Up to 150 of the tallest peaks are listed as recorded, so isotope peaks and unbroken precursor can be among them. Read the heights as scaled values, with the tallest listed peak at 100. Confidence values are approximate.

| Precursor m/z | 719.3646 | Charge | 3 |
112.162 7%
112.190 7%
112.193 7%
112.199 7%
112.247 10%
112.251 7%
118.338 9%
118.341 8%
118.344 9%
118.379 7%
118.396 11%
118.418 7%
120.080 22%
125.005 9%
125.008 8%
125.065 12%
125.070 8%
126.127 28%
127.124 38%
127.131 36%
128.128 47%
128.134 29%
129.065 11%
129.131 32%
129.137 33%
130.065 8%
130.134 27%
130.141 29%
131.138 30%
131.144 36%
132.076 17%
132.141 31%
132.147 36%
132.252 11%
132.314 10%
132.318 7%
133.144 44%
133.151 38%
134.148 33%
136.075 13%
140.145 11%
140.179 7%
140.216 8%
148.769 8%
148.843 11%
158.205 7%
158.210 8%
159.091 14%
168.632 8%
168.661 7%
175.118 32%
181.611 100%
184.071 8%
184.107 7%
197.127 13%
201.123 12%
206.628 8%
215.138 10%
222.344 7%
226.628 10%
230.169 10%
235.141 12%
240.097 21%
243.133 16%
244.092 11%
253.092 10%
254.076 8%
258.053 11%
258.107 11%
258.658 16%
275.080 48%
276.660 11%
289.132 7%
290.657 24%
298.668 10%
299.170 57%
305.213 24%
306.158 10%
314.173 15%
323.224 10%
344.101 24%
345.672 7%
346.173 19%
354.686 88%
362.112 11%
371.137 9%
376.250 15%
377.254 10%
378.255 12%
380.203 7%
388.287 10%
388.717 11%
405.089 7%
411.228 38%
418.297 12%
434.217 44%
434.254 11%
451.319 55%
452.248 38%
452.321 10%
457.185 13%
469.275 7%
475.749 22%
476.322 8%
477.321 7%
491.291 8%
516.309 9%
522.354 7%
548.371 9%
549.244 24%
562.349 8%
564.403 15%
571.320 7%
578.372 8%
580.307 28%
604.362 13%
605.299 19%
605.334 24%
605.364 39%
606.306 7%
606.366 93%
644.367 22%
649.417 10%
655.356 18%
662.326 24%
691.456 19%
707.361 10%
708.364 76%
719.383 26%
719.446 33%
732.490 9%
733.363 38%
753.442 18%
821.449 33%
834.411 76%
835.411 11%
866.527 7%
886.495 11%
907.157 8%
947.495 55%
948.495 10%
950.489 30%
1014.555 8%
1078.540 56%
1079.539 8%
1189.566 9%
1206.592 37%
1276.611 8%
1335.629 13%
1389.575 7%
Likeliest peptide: (tmtpro)-M(ox)QQLEQMLTALDQMR
P(correct): 99%
Modifications: a TMTpro tag on the N-terminus and oxidation on M1; Elemental formula: C83[13C]7H155N23[15N]2O29S3; Mass error: -1.9 ppm; Share of listed intensity explained: 44%; Backbone bonds with an ion: 14 of 14; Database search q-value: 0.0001; Taxon: Homo sapiens; Observed mass: 2155.072 Da; Order not fixed by the main ion series: none
Peak identities: 175.118 y1, 306.158 y2, 434.217 y3, 549.244 y4, 662.326 y5, 733.363 y6, 834.411 y7, 947.495 y8, 1206.592 y10, 1335.629 y11, 452.248 b1, 580.307 b2, 708.364 b3, 821.449 b4, 950.489 b5, 1078.540 b6, 289.132 y2-NH3, 1189.566 y10-NH3, 516.309 b2-CH4SO, 644.367 b3-CH4SO, 886.495 b5-CH4SO, 1014.555 b6-CH4SO, 305.213 tag ion, 126.127 reporter, 127.124 reporter, 127.131 reporter, 128.128 reporter, 128.134 reporter, 129.131 reporter, 129.137 reporter, 130.134 reporter, 130.141 reporter, 131.138 reporter, 131.144 reporter, 132.141 reporter, 132.147 reporter, 133.144 reporter, 133.151 reporter, 134.148 reporter, 835.411 y7 isotope, 948.495 y8 isotope, 1079.539 b6 isotope

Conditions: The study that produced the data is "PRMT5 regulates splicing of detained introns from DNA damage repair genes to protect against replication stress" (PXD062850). The sample analysed here came from Homo sapiens. The study asks why Merkel cell carcinoma cells are sensitive to PRMT5 inhibition. Cells were treated with a PRMT5 inhibitor for 4, 8 or 12 days and profiled by multiplexed TMT proteomics, alongside CRISPR screening and transcriptome analysis of detained intron splicing. Sample conditions: material: Merkel cell carcinoma cells. Proteins were cut into peptides with trypsin. The fragmentation method was HCD, and the measurements were made on Orbitrap Eclipse.